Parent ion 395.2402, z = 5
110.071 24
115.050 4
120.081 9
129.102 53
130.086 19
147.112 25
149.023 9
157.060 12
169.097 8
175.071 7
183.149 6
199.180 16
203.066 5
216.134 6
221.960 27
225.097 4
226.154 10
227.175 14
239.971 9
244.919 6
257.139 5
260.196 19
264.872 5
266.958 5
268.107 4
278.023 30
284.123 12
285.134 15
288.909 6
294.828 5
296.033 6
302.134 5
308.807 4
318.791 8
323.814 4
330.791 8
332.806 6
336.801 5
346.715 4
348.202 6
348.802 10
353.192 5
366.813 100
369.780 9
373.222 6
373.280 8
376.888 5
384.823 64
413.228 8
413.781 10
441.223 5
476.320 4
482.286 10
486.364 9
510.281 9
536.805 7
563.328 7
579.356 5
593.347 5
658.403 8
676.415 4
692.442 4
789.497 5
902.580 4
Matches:
  VSDPKFHPLHSKIIIIK (0.90)
Theoretical neutral mass: 1971.1670 Da; Backbone bonds with an ion: 6 of 16; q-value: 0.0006; Neutral mass: 1971.165 Da; Order not fixed by the main ion series: V1-D3, P4-L9, H10-I13
Fragment ions: 147.11 = y1, 260.20 = y2, 373.28 = y3, 486.36 = y4, 476.32 = y8^2+, 302.13 = b3, 129.10 = y1-18, 130.09 = y1-17, 169.10 = b2-18, 284.12 = b3-18, 110.07 = imm(H), 120.08 = imm(F)

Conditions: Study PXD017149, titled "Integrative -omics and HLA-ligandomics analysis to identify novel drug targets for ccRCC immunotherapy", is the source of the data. Species of origin: Homo sapiens. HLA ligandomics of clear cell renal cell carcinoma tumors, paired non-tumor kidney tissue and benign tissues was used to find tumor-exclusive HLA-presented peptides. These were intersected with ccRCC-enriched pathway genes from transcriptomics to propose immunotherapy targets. Recorded for this sample: material: tumor tissue; clinical group: clear cell renal cell carcinoma; extract: HLA class II peptides (Tü39 and L243 immunoprecipitation). Prep note: protease digestion skipped. MS instrument: LTQ Orbitrap | fragmentation: HCD.